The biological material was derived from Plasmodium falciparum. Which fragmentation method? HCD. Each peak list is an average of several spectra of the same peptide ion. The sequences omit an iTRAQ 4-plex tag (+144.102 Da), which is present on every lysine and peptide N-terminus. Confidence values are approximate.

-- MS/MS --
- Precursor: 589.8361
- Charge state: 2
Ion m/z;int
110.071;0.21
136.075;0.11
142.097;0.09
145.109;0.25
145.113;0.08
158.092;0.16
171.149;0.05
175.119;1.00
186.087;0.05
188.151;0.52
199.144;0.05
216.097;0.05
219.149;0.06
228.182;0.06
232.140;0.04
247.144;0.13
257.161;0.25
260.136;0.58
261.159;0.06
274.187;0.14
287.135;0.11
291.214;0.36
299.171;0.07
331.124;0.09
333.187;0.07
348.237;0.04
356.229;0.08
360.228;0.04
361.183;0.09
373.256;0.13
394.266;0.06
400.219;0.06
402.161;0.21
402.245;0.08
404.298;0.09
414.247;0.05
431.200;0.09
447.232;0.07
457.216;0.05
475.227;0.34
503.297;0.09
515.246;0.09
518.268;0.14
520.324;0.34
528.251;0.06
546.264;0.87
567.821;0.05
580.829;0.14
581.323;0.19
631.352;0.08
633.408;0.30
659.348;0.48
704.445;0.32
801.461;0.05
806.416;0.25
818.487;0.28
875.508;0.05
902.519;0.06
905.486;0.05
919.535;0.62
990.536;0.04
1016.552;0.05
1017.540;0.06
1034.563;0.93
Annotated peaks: 145.109 is cleaved tag; 158.092 is y(1)-NH3; 171.149 is int(VV-CO); 175.119 is y(1); 186.087 is int(NA); 199.144 is int(VV); 216.097 is int(TN); 219.149 is int(FV-CO); 232.140 is a(1); 247.144 is int(FV); 257.161 is y(2)-NH3; 260.136 is b(1); 261.159 is int(IF); 274.187 is y(2); 287.135 is int(TNA); 299.171 is int(NAI); 333.187 is a(2); 356.229 is y(3)-NH3; 360.228 is int(IFV); 361.183 is b(2); 373.256 is y(3); 400.219 is int(TNAI); 447.232 is a(3); 457.216 is b(3)-H2O; 475.227 is b(3); 503.297 is y(4)-NH3; 518.268 is a(4); 520.324 is y(4); 528.251 is b(4)-H2O; 546.264 is b(4); 580.829 is precursor-H2O^2; 581.323 is precursor-NH3^2; 631.352 is a(5); 633.408 is y(5); 659.348 is b(5); 704.445 is y(6); 801.461 is y(7)-NH3; 806.416 is b(6); 818.487 is y(7); 905.486 is b(7); 919.535 is y(8)
Peptide: DTNAIFVVR
Confidence: high, 99%
PTMs: only the fixed ones
Theoretical neutral mass: 1177.6577 Da
Matched intensity: 70%
Residues whose order the peaks leave open: none